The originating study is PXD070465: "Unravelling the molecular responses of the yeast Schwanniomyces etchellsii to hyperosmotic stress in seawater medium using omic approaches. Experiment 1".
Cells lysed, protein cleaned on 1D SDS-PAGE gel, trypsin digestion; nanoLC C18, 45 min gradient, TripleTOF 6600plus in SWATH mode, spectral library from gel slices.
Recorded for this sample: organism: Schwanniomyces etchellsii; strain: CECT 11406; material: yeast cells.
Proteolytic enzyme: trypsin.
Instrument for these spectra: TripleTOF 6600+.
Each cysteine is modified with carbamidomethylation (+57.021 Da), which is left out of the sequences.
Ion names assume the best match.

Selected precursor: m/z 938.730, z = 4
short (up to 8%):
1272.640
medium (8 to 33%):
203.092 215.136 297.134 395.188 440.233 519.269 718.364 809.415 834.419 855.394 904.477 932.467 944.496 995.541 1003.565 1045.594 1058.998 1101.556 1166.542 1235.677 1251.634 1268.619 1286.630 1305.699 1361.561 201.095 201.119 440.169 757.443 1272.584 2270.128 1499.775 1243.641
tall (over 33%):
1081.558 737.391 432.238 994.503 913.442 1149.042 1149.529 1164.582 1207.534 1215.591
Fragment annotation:
201.119	b2
432.238	y4
519.269	y5
737.391	y7
834.419	b26^3
994.503	y10
1081.558	y11
1101.556	b23^2
1215.591	b25^2
1251.634	y13
1286.630	b27^2
1499.775	b32-NH3^2
Sequences that fit: {"VTLISGGGGGHEPLHAGYVGDNLLDAAVSGSIFASPSTK": "low, 60%"}